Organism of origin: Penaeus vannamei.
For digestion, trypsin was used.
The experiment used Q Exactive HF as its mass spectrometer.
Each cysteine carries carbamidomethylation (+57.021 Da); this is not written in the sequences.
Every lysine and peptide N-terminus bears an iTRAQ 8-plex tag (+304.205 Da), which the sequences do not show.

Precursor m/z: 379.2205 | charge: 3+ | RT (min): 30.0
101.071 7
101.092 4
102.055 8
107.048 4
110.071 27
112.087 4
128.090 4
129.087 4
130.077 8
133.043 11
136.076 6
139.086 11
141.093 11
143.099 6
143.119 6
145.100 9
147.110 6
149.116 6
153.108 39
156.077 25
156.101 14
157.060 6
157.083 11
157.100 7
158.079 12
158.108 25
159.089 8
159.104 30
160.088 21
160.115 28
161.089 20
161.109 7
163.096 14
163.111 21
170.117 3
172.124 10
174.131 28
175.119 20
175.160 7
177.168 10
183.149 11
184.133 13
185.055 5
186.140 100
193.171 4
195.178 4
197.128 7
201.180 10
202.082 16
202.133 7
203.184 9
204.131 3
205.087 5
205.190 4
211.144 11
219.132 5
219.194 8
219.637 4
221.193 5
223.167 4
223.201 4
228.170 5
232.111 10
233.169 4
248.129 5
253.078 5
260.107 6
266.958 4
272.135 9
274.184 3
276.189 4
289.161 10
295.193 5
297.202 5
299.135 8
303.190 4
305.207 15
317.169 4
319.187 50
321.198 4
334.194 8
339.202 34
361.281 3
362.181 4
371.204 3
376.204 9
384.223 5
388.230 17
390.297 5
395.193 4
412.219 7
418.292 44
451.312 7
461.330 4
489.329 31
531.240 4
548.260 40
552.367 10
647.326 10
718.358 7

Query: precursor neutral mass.
Applying (m/z − 1.00728) × 3 yields 1134.640 Da.

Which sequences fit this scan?
LAVCVNR
Probability correct: 0.99

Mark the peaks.
imm(R-17) at 112.087, imm(C(cam)) at 133.043, y1 at 175.119, y2-17 at 272.135, y2 at 289.161, y3-17 at 371.204, y3 at 388.230, a1 at 390.297, b1 at 418.292, a2 at 461.330, b2 at 489.329, y4-17 at 531.240, y4 at 548.260, y5 at 647.326, y6 at 718.358

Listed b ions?
b1 and b2.

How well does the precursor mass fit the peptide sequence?
Calculated m/z: 379.2235; error: -7.9 ppm.